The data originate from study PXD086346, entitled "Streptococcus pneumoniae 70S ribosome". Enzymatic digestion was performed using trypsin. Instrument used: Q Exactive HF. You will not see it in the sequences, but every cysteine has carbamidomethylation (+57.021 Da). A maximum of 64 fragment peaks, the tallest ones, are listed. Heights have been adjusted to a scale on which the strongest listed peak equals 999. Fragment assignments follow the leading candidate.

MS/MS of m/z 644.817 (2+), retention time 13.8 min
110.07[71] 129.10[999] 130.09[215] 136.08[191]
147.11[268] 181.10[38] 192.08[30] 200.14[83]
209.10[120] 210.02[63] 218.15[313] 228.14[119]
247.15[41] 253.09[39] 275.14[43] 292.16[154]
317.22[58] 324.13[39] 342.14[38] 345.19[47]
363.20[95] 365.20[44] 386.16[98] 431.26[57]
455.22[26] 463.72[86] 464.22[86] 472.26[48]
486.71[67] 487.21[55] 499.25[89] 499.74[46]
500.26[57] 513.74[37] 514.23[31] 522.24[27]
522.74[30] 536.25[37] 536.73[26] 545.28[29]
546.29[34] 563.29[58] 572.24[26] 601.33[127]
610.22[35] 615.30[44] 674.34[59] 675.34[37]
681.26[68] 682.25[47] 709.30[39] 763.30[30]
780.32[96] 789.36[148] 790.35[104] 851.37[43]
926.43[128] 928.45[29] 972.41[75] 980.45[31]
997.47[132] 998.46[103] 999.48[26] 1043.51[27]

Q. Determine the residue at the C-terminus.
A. Lysine (K)

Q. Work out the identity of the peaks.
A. 147.11 is y1 | 218.15 is y2 | 317.22 is y3 | 431.26 is y4 | 674.34 is y6 | 789.36 is y7 | 926.43 is y8 | 463.72 is y8 2+ | 997.47 is y9 | 563.29 is y10 2+ | 292.16 is b2 | 363.20 is b3 | 500.26 is b4 | 615.30 is b5 | 972.41 is b8 | 486.71 is b8 2+ | 536.25 is b9 2+ | 129.10 is y1-H2O | 200.14 is y2-H2O | 980.45 is y9-NH3 | 275.14 is b2-NH3 | 345.19 is b3-H2O | 472.26 is a4 | 209.10 is internal-AH | 253.09 is internal-HD | 324.13 is internal-AHD | 110.07 is imm H | 136.08 is imm Y | 464.22 is y8 2+ isotope

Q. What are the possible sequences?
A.
  YKAHDENNVAK (prob. 0.99)

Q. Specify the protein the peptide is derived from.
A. Small ribosomal subunit protein uS17 (rpsQ, P0A4B3), residues 45 to 55.

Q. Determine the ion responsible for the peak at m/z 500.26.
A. For m/z 500.26, the assignment is b4: the first 4 residues (YKAH), charge 1+.